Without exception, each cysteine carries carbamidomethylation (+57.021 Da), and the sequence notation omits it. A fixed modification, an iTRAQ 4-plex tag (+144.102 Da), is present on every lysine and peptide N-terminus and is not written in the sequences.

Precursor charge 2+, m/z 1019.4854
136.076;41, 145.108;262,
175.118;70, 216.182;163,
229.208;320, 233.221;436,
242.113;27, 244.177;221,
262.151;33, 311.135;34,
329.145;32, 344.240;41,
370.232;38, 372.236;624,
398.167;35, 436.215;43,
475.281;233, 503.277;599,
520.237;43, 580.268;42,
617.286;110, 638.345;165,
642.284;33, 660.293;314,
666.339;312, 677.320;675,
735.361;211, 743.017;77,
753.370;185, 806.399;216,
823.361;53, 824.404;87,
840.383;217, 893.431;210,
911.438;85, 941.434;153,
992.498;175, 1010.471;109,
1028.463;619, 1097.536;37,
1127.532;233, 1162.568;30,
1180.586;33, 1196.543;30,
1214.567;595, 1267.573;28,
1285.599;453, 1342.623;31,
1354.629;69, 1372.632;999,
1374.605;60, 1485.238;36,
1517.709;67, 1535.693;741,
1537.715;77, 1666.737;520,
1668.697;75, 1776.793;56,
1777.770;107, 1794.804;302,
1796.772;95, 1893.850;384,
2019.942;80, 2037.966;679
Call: VQMYSASVSTYPGSSSSR (confident, 99%)
Mods: only the fixed ones; Molecular formula: C83[13C]3H136N23[15N]O31S; Monoisotopic mass: 2036.9595 Da; Precursor error: -1.6 ppm; Intensity explained: 84%; Bonds covered: 15 of 17; Measured neutral mass: 2036.956 Da; Stretches of unproven order: G13-S14
Peak identities: imm Y 136.076 | tag ion 145.108 | y1 175.118 | a1 216.182 | int(PGS) 242.113 | b1 244.177 | y2 262.151 | int(PGSS) 329.145 | a2 344.240 | b2 372.236 | y4 436.215 | a3 475.281 | b3 503.277 | y6 580.268 | a4 638.345 | y7-NH3 660.293 | b4 666.339 | y7 677.320 | b5-H2O 735.361 | b5 753.370 | b6-H2O 806.399 | y8-NH3 823.361 | b6 824.404 | y8 840.383 | b7-H2O 893.431 | b7 911.438 | y9 941.434 | b8-H2O 992.498 | parent-H2O++ 1010.471 | y10 1028.463 | b9 1097.536 | y11 1127.532 | b10-H2O 1180.586 | y12-H2O 1196.543 | y12 1214.567 | y13 1285.599 | y14-H2O 1354.629 | y14 1372.632 | y15 1535.693 | y16 1666.737 | y17-NH3 1777.770 | y17 1794.804 | parent 2037.966

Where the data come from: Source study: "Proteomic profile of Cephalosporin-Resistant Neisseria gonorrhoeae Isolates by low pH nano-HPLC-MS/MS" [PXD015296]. The origin of the sample is Neisseria gonorrhoeae. Experimental condition: material: cells; medium: GC agar; time: 20 h growth; extract: whole-cell lysate, tryptic peptides; itraq channels: reference strain ATCC 49226 (114) and three cephalosporin-resistant clinical isolates (115, 116, 117). Digestion of the proteins employed trypsin. Spectrometer: Q Exactive.